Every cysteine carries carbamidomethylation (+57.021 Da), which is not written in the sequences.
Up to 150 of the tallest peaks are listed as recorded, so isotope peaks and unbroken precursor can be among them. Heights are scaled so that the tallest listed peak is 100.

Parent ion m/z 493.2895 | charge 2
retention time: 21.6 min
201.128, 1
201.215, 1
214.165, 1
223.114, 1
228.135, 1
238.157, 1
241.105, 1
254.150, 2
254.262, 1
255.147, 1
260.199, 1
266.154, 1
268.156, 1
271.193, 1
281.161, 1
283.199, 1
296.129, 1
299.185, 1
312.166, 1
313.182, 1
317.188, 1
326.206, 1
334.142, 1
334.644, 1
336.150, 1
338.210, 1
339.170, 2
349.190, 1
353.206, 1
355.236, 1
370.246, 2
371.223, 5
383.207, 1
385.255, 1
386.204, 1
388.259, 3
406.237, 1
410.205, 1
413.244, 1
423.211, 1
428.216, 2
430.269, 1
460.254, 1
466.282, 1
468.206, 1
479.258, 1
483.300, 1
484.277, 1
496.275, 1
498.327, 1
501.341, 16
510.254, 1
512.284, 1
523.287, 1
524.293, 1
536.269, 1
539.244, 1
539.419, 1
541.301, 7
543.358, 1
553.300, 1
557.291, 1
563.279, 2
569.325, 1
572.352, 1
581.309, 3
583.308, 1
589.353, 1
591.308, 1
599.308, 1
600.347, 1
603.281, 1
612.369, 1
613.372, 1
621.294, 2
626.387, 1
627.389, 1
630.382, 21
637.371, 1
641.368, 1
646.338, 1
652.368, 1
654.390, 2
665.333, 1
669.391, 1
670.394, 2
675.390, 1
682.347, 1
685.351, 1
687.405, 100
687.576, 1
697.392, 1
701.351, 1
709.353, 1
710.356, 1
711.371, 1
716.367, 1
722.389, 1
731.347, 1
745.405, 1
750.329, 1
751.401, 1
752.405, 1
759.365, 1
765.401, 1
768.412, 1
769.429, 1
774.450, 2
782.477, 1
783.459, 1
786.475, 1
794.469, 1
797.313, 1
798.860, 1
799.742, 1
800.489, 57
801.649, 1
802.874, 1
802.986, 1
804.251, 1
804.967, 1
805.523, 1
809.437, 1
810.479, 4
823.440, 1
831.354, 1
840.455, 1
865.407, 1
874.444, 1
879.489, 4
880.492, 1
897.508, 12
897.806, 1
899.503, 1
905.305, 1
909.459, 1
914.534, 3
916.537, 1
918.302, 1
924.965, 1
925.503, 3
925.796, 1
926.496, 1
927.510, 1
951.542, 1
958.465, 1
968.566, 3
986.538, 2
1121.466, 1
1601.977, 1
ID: ANLGEIQLK (prob. 99%)
Modifications: none
Molecular formula: C43H76N12O14
Calculated monoisotopic mass: 984.5604 Da
Intensity explained: 69%
Cleavages seen: 7 of 8
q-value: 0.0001
Measured neutral mass: 984.564 Da
Fragment ions: 228.135 internal-NL | 260.199 y(2) | 281.161 b(3)-H2O | 339.170 b(4)-NH3 | 355.236 internal-IQL | 370.246 y(3)-H2O | 388.259 y(3) | 413.244 internal-LGEI | 428.216 internal-GEIQ | 468.206 b(5)-NH3 | 484.277 internal-EIQL | 501.341 y(4) | 612.369 y(5)-H2O | 630.382 y(5) | 669.391 y(6)-H2O | 687.405 y(6) | 709.353 b(7)-NH3 | 782.477 y(7)-H2O | 783.459 y(7)-NH3 | 800.489 y(7) | 897.508 y(8)-NH3 | 914.534 y(8)

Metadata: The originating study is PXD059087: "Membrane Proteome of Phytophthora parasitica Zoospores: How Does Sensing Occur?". The sample was taken from Phytophthora nicotianae. Cleaved with trypsin. Spectra from timsTOF Pro.